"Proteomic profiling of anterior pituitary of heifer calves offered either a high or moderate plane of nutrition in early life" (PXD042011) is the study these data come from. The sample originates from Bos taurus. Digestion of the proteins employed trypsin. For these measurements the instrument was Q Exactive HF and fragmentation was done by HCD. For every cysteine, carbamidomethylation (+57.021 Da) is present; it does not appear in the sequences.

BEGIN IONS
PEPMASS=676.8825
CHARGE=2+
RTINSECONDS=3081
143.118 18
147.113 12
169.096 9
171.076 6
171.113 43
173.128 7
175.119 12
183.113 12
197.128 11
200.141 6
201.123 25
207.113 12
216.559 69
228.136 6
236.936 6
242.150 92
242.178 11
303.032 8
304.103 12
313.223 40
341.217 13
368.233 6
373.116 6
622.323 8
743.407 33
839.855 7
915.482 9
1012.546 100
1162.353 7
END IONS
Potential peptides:
- LGAVPATPGPTPFK	0.90
Elemental formula: C64H101N15O17 | Monoisotopic mass: 1351.7500 Da | Intensity explained: 62% | Bonds covered: 5 of 13 | Taxon: Bos taurus | Neutral mass: 1351.750 Da | Order not shown by the fragments: L1-G2, P5-T7, P8-F13
Fragment matches:
143.118	a2
147.113	y1
169.096	PA internal
171.113	b2
197.128	VP internal
228.136	GAV internal
242.150	b3
313.223	a4
341.217	b4
743.407	y7
1012.546	y10